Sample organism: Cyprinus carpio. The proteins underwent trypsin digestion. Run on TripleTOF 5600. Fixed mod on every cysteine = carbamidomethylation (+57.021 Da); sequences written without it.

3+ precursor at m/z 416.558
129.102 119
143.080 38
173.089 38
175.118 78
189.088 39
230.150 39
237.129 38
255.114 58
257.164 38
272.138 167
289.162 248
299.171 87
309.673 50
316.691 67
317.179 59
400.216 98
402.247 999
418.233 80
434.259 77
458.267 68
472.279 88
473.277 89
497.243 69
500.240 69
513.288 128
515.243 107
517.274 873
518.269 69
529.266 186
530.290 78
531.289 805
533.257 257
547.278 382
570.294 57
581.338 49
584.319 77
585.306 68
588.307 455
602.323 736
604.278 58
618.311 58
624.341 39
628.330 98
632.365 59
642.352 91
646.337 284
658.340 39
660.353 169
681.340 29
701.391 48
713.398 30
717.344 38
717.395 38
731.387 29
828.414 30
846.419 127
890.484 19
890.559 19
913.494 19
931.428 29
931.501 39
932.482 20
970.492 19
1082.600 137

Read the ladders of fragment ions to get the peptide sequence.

The precursor sits at m/z 416.558 with charge 3+, so the neutral mass is 1246.652 Da.

In the y series, reading runs from the C-terminus and begins at water plus a proton (19.018):
y1 175.118: +156.100 = R
y2 289.162: +114.044 = N
y3 402.247: +113.085 = L/I
y4 517.274: +115.027 = D
y5 588.307: +71.033 = A
y6 701.391: +113.084 = L/I
y8 931.501: +230.110 = a gap that could be E + T, or M + V
Step from the last y ion to MH+: 316.16 = an unresolved gap

Reading from the N-terminal end, the b series starts at a proton (1.007):
b2 189.088: +188.081 = a gap that could be G + M, or S + T
b3 317.179: +128.091 = K
b4 418.233: +101.054 = T
b5 547.278: +129.045 = E
b6 660.353: +113.075 = L/I
b7 731.387: +71.034 = A
b8 846.419: +115.032 = D
From the final b ion to the full peptide (MH+, water subtracted): 383.23 = an unresolved gap

These steps get as far as [188.081 Da]KTELADLNR, leaving the gaps open. I and L are not distinguished.

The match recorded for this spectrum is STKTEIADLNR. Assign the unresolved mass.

ST accounts for the 188.081 gap (calc. 188.080).
Total: 1246.652 Da calculated, 1246.652 Da from the precursor.

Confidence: confident
Explained peaks: 175.118 is y1; 289.162 is y2; 402.247 is y3; 517.274 is y4; 588.307 is y5; 701.391 is y6; 931.501 is y8; 530.290 is y9(2+); 189.088 is b2; 317.179 is b3; 418.233 is b4; 547.278 is b5; 660.353 is b6; 731.387 is b7; 846.419 is b8; 272.138 is y2-NH3; 500.240 is y4-NH3; 570.294 is y5-H2O; 299.171 is b3-H2O; 400.216 is b4-H2O; 529.266 is b5-H2O; 642.352 is b6-H2O; 828.414 is b8-H2O; 632.365 is a6; 230.150 is int. TK; 472.279 is int. KTEI